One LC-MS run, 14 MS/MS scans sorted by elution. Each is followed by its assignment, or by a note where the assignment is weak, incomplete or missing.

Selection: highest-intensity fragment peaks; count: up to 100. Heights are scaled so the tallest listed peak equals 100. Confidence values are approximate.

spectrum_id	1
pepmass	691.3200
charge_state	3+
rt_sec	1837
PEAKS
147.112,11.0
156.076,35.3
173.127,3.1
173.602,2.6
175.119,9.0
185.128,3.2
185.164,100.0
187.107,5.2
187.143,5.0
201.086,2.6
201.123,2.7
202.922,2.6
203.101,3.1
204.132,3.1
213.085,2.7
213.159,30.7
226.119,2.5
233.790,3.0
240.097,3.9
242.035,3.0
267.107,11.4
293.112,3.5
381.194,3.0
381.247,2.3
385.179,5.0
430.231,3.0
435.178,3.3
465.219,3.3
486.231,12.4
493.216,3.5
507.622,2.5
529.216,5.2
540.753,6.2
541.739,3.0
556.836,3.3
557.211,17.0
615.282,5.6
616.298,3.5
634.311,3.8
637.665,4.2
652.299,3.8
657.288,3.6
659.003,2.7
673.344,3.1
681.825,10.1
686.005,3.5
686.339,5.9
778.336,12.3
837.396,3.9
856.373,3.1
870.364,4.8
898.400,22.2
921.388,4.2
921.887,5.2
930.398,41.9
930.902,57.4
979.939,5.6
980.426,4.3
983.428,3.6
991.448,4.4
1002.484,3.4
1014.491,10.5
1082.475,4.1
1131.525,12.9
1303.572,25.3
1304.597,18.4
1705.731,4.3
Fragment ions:
156.076  y1
385.179  y3
486.231  y4
615.282  y5
778.336  y6
991.448  y9
1303.572  y13
652.299  y13++
930.398  y18++
979.939  y19++
213.159  b2
267.107  y2-NH3
1131.525  y11-H2O
898.400  y18-CH4SO++
921.388  y18-H2O++
921.887  y18-NH3++
185.164  a2
187.107  int. VS
203.101  int. TT
293.112  int. YE
930.902  y18++ iso1
Call: LVSGM[+15.9949]QHPGSAGGVYETTQH (fairly high)

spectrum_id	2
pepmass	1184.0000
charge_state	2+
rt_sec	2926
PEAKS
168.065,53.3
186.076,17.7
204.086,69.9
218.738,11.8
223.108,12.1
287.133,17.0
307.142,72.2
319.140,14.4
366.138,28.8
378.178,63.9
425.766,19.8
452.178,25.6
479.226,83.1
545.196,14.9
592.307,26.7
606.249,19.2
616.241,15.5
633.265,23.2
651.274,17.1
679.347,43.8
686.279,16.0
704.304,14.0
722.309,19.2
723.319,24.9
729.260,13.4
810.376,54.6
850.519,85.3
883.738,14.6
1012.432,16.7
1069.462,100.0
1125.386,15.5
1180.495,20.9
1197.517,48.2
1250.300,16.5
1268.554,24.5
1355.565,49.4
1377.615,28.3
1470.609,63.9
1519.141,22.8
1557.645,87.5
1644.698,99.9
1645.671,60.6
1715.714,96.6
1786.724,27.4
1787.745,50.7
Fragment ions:
307.142  y2
378.178  y3
479.226  y4
592.307  y5
679.347  y6
810.376  y7
1012.432  y9
1069.462  y10
1197.517  y11
1268.554  y12
1355.565  y13
1470.609  y14
1557.645  y15
1644.698  y16
1715.714  y17
1786.724  y18
452.178  b5
651.274  b7
722.309  b8
1180.495  y11-NH3
633.265  b7-H2O
704.304  b8-H2O
287.133  int. SQA
723.319  b8 iso1
Call: GGSYSQAASSDSAQGSDMSLTAC[+57.0215]K as its M+1 isotope (fairly high)

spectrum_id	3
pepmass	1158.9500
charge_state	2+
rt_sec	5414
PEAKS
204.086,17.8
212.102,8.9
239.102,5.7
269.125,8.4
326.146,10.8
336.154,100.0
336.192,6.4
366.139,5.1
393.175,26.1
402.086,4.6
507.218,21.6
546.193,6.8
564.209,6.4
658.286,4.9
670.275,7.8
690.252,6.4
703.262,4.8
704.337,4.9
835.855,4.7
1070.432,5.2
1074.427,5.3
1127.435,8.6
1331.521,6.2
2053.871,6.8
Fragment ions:
239.102  y2
336.154  y3
393.175  y4
507.218  y6
670.275  y7
1127.435  y13
1331.521  y15
690.252  b9-H2O
212.102  int. GGP
269.125  int. GGGP
Call: GSYGGGDGGYNGFGGDGGNYGGGPGY as its M+1 isotope (fairly high)

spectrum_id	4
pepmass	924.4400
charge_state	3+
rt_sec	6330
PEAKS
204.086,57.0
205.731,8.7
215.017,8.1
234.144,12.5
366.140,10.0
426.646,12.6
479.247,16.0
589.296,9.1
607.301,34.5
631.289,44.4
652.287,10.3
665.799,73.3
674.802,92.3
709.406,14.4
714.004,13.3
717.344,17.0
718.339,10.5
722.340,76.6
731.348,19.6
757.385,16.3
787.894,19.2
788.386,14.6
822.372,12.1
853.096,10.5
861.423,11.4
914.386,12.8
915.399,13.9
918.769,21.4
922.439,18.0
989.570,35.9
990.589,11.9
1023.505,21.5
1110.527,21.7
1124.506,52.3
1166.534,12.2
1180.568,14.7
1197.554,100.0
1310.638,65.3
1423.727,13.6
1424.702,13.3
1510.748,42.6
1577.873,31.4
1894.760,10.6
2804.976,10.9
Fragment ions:
234.144  y2
479.247  y5
607.301  y6
922.439  y9
1023.505  y10
1110.527  y11
1197.554  y12
1310.638  y13
1423.727  y14
1510.748  y15
914.386  b8
1124.506  b10
631.289  b11++
674.802  b12++
731.348  b13++
787.894  b14++
589.296  y6-H2O
665.799  b12-H2O++
722.340  b13-H2O++
1166.534  b22-H2O++
918.769  prec-NH3+++
Call: [-17.0265]-QTAEDKEEPLHSIISSTESVQGSTSK (fairly high)

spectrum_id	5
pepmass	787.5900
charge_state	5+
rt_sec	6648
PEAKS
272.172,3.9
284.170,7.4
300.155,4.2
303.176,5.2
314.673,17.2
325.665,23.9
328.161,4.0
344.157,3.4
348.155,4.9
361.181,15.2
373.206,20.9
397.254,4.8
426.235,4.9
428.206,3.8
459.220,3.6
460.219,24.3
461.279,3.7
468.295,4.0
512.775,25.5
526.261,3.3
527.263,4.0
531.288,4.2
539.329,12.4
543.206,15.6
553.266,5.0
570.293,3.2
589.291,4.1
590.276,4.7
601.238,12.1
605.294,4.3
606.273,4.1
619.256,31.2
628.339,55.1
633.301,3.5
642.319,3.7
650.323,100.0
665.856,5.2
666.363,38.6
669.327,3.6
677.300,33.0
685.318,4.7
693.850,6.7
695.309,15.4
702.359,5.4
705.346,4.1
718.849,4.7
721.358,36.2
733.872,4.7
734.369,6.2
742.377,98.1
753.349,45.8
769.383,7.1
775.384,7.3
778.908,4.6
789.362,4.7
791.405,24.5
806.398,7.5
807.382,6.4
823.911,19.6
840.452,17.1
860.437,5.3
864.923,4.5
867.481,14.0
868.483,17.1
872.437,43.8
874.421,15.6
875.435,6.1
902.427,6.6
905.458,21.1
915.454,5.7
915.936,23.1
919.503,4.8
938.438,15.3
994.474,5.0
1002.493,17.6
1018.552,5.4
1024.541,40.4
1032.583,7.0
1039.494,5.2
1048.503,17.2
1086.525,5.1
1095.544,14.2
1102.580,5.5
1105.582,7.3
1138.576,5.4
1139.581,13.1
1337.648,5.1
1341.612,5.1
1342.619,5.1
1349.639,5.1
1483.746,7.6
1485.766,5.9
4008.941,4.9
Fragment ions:
284.170  y2
397.254  y3
468.295  y4
539.329  y5
840.452  y8
1024.541  y10
512.775  y10++
1138.576  y11
693.850  y13++
1483.746  y14
742.377  y14++
823.911  y15++
872.437  y16++
915.936  y17++
733.872  y14-NH3++
994.474  b19-NH3++
348.155  int. SPY
459.220  int. PYPT
460.219  int. PTFN
734.369  y14-NH3++ iso1
Call: [+42.0106]-EEQEYVQTVKSSKGGPGSAVSPYPTFNPSSDVAALHK (fairly high)

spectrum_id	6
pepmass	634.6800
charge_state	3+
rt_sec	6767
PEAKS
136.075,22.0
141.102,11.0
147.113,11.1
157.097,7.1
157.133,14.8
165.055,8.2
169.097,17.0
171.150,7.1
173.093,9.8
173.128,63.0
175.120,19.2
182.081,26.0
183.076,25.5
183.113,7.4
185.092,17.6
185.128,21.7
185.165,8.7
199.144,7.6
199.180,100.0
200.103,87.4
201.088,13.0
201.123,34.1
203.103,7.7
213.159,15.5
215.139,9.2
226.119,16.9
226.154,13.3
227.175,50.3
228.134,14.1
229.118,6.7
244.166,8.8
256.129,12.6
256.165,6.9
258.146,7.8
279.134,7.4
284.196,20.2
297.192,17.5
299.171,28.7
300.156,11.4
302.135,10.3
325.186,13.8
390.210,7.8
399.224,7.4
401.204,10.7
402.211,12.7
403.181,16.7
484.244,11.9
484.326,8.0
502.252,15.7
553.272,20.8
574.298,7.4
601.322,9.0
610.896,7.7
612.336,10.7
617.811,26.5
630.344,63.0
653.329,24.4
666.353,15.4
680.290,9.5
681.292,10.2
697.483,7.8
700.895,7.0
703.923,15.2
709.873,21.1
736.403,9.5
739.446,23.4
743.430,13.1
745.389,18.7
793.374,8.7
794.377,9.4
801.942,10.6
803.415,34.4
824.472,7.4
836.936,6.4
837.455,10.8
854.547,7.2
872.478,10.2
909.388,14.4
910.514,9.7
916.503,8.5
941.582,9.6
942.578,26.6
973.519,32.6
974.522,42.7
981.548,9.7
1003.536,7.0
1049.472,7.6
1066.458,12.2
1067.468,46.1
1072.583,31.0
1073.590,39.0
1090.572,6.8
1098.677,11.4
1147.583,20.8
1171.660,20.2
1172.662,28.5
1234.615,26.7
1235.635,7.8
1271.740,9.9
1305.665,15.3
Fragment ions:
175.120  y1
390.210  y3
553.272  y4
666.353  y5
803.415  y6
402.211  y6++
916.503  y7
1003.536  y8
1090.572  y9
1147.583  y10
574.298  y10++
1234.615  y11
617.811  y11++
1305.665  y12
653.329  y12++
709.873  y13++
745.389  y14++
801.942  y15++
200.103  b2
299.171  b3
183.076  b2-NH3
256.165  int. ALA
284.196  int. VLA
136.075  imm Y
Call: AQVLALASGSSIHLYNTR as its M+1 isotope (fairly high)

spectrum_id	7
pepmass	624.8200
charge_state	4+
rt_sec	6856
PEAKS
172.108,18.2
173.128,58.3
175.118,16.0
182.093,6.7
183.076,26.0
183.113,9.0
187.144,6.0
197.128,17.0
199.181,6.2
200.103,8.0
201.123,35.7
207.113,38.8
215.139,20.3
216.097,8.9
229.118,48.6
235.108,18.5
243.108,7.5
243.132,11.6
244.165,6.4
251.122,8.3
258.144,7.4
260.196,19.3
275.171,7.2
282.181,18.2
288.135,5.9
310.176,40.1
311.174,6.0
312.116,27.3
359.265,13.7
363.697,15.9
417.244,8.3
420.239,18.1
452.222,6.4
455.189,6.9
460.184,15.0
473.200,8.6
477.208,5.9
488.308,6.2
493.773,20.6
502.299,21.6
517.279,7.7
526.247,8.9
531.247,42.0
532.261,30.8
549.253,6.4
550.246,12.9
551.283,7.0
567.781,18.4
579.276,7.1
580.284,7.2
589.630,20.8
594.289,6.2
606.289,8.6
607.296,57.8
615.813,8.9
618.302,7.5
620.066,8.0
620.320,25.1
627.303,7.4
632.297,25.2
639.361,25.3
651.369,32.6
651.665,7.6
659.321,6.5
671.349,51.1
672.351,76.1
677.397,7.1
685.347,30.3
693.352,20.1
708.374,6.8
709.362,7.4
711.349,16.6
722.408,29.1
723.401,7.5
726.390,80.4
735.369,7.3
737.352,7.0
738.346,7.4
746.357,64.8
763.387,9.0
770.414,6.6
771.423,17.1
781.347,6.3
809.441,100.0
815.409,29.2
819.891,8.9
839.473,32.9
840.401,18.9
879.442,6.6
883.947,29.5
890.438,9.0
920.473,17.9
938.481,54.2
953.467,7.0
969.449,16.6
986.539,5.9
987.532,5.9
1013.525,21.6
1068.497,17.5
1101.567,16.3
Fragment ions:
275.171  y2
502.299  y4
639.361  y5
726.390  y6
363.697  y6++
839.473  y7
420.239  y7++
986.539  y8
493.773  y8++
1101.567  y9
551.283  y9++
672.351  y11++
815.409  y14++
883.947  y15++
589.630  y15+++
651.665  y17+++
685.347  y18+++
200.103  b2
953.467  b9
258.144  y2-NH3
708.374  y6-H2O
709.362  y6-NH3
763.387  y13-NH3++
182.093  b2-H2O
183.076  b2-NH3
312.116  b3-NH3
526.247  b5-NH3
532.261  b10-H2O++
567.781  b11-H2O++
632.297  b12-H2O++
746.357  b14-H2O++
819.891  b15-H2O++
172.108  a2
620.066  prec-H2O++++
452.222  int. VHSQ
620.320  prec-H2O++++ iso1
Call: QAELTSVHSQAELDFLSHNLQK as its M+1 isotope (fairly high)

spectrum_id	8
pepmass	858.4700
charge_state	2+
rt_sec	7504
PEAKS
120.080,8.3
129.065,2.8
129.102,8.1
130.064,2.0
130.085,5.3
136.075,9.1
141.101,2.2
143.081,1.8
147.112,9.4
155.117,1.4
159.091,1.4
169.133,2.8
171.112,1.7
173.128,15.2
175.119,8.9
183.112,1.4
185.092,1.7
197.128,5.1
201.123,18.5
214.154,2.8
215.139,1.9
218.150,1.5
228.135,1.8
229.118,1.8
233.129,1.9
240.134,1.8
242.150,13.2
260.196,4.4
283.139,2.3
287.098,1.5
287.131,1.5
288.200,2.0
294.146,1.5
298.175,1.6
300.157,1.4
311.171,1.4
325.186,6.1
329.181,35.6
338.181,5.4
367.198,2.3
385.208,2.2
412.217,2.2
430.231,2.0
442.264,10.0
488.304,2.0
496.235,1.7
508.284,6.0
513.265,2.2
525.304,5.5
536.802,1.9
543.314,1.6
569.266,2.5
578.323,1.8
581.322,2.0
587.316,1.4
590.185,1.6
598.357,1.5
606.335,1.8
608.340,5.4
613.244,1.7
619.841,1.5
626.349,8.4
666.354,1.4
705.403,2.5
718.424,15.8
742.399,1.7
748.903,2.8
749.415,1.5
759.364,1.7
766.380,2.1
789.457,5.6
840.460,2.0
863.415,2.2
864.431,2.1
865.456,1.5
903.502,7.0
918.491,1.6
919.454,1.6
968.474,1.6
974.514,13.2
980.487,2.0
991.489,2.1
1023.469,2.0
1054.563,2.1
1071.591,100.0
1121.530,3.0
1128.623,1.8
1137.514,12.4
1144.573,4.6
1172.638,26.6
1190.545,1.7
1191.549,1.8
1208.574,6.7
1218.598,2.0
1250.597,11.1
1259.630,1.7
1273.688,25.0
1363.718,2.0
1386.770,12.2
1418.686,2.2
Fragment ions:
175.119  y1
338.181  y2
508.284  y4
718.424  y6
789.457  y7
903.502  y8
1071.591  y10
1172.638  y11
1273.688  y12
1386.770  y13
201.123  b2
329.181  b3
442.264  b4
543.314  b5
1054.563  y10-NH3
183.112  b2-H2O
311.171  b3-H2O
525.304  b5-H2O
626.349  b6-H2O
173.128  a2
171.112  int. IG
197.128  int. LT-H2O
214.154  int. LQ-CO
215.139  int. LT
242.150  int. LQ
283.139  int. PAN
300.157  int. TTP
136.075  imm Y
Call: SLQLTTPANAPIGLYR as its M+1 isotope (fairly high)

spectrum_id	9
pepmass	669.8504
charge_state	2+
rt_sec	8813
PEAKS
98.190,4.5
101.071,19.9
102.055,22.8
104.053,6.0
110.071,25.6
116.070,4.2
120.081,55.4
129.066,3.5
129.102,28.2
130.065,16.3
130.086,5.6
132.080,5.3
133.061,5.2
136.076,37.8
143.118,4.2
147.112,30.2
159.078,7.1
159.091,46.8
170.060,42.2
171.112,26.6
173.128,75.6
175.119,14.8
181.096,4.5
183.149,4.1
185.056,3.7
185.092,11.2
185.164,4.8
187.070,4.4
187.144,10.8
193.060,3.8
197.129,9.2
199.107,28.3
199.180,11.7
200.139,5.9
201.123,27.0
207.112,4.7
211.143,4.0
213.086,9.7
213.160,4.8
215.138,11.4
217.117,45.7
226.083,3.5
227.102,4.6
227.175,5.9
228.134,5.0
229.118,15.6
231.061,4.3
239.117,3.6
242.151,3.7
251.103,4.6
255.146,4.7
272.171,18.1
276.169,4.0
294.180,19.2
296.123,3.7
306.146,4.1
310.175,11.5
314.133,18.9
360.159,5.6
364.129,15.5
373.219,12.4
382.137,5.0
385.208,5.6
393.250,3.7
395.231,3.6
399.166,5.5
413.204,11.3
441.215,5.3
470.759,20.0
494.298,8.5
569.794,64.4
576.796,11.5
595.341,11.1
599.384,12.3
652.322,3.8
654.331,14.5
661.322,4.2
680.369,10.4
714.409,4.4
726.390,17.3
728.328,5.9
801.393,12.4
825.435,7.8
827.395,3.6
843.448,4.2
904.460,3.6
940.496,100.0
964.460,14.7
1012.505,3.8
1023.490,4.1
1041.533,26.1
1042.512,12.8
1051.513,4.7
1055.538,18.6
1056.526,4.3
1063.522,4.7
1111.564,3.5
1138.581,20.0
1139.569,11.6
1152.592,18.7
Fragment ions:
147.112  y1
294.180  y2
393.250  y3
494.298  y4
595.341  y5
726.390  y6
940.496  y8
1041.533  y9
1138.581  y10
569.794  y10++
201.123  b2
129.102  y1-H2O
130.086  y1-NH3
276.169  y2-H2O
827.395  b8-H2O
173.128  a2
296.123  int. PTD-H2O
314.133  int. PTD
413.204  int. PTDV
104.053  imm M
120.081  imm F
Call: SLPTDVMTTVFK (high)

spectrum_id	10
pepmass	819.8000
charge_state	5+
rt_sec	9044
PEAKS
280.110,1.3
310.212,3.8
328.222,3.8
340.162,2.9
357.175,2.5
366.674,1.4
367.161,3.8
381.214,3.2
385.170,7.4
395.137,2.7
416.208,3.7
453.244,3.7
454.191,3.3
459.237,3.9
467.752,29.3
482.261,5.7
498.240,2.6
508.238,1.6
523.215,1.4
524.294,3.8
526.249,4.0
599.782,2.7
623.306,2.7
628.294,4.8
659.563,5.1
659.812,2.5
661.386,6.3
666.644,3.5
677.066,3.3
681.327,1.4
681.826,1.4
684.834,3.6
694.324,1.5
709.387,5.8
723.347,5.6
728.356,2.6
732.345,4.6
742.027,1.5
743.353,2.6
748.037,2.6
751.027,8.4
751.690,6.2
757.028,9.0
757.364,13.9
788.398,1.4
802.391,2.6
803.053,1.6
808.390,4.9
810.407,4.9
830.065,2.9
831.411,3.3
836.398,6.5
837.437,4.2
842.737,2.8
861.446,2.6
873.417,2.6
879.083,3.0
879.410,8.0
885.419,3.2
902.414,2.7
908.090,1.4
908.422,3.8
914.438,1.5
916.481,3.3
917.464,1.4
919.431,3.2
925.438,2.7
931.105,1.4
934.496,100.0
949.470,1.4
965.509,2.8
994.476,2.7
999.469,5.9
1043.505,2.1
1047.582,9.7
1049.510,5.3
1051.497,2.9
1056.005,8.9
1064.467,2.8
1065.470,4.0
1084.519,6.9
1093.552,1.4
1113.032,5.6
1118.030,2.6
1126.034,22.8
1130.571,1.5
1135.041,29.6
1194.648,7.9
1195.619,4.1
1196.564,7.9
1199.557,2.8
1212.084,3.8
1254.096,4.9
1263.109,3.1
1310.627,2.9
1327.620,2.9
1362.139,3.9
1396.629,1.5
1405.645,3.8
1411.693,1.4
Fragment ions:
381.214  y3
482.261  y4
709.387  y6
837.437  y7
934.496  y8
467.752  y8++
1047.582  y9
524.294  y9++
1194.648  y10
836.398  y14++
1113.032  y20++
1263.109  y22++
732.345  b7
366.674  b7++
831.411  b8
416.208  b8++
994.476  b9
1051.497  b10
526.249  b10++
599.782  b11++
628.294  b12++
684.834  b13++
728.356  b14++
999.469  b18++
666.644  b18+++
1056.005  b19++
1084.519  b20++
723.347  b20+++
1135.041  b21++
757.028  b21+++
1212.084  b23++
808.390  b23+++
916.481  y8-H2O
917.464  y8-NH3
459.237  y8-NH3++
1126.034  b21-H2O++
1254.096  b24-NH3++
1362.139  b26-NH3++
340.162  int. PQN
357.175  int. TPGT
385.170  int. PGTE
395.137  int. SC[+57.0215]F
453.244  int. IPQN
757.364  b21+++ iso1
Call: AISHEGHVYGFGLSNYHQLGTPGTESC[+57.0215]FIPQNLTSFK as its M+1 isotope (fairly high)

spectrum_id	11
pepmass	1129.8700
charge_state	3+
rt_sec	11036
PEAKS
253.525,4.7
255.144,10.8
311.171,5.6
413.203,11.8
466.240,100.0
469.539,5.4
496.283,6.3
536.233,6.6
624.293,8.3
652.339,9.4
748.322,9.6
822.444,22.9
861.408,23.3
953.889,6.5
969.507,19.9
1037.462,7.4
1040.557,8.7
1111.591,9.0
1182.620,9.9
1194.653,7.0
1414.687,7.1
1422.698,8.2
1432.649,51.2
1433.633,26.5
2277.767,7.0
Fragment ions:
255.144  y2
466.240  y4
652.339  y6
822.444  y8
969.507  y9
1040.557  y10
1111.591  y11
1182.620  y12
748.322  b6
861.408  b7
1432.649  b13
1037.462  b19++
311.171  int. VPN
413.203  int. DLPS
Call: DYTRPDLPSGDSQPSLDQTMAAAFGLSVPNVH as its M+1 isotope (fairly high)

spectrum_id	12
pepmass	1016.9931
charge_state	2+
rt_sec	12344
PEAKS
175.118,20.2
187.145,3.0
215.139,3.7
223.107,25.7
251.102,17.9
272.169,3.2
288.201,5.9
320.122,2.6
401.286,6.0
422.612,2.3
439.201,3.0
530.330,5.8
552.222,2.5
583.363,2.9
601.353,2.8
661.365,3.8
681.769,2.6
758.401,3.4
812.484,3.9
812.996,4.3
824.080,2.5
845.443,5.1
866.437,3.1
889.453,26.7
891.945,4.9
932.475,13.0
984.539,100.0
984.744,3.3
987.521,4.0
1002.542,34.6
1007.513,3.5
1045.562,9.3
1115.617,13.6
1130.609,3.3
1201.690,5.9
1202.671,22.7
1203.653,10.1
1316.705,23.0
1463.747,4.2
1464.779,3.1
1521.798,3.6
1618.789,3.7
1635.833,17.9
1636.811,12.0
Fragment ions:
175.118  y1
288.201  y2
401.286  y3
530.330  y4
661.365  y5
889.453  y7
1002.542  y8
1115.617  y9
1202.671  y10
1316.705  y11
1463.747  y12
1635.833  y14
891.945  y15++
251.102  b2
758.401  y6-NH3
984.539  y8-H2O
1618.789  y14-NH3
223.107  a2
320.122  int. FN[+0.9840]G
Call: SYFN[+0.9840]GFNSLLNNMELIR (high)

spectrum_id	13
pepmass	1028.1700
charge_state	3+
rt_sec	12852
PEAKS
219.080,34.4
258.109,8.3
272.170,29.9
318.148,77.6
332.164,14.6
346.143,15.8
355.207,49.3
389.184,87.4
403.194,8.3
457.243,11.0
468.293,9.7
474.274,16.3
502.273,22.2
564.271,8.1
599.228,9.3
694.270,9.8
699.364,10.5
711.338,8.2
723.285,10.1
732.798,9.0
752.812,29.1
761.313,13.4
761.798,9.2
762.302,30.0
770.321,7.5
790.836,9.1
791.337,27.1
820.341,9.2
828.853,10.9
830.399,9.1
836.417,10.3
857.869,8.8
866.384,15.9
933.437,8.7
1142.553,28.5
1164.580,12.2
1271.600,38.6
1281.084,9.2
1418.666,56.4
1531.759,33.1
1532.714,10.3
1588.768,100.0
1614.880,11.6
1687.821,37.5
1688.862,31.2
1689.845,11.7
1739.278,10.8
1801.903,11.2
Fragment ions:
355.207  y3
468.293  y4
699.364  y6
1142.553  y10
1271.600  y11
1418.666  y12
1531.759  y13
1588.768  y14
1687.821  y15
318.148  b3
219.080  int. M[+15.9949]A
258.109  int. QE
332.164  int. M[+15.9949]AL
Call: VM[+15.9949]ALQEAC[+57.0215]EAYLVGLFEDTNLC[+57.0215]AIHAK (fairly high)

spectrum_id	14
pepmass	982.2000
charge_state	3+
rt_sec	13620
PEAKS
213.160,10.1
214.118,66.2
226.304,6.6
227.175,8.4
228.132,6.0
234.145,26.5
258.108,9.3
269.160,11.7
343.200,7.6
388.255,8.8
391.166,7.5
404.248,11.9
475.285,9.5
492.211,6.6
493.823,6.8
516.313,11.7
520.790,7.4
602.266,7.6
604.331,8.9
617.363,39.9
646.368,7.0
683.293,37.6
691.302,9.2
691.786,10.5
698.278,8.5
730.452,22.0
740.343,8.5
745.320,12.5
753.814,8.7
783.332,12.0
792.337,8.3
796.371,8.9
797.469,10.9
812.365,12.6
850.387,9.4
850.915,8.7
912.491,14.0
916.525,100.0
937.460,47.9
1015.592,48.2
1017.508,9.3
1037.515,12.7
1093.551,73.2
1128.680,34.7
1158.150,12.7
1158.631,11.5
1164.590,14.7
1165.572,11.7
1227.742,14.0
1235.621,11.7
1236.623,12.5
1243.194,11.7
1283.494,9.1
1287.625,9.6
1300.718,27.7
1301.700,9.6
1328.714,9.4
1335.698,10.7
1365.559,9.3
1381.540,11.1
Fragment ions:
388.255  y3
516.313  y4
617.363  y5
730.452  y6
916.525  y7
1015.592  y8
1128.680  y9
1227.742  y10
1158.150  y21++
1243.194  y23++
1300.718  y24++
214.118  b3
1164.590  b23++
1335.698  b26++
740.343  b9-H2O
850.915  b18-NH3++
213.160  int. VL
258.108  int. QE
343.200  int. LTQ
Call: AAAMN[+0.9840]GLAGPLHGLANQEVLVWLTQLQK (medium); else AAAMNGLAGPLHGLANQEVLVWLTQLQK as its M+1 isotope (very low)
A deamidated peptide is hard to tell from a heavier isotope of the unmodified one.

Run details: The sample under study is from Homo sapiens. Conditions of this sample: material: cultured cells; medium: RPMI 1640 with 10% fetal calf serum. Tandem mass spectra were obtained by HCD.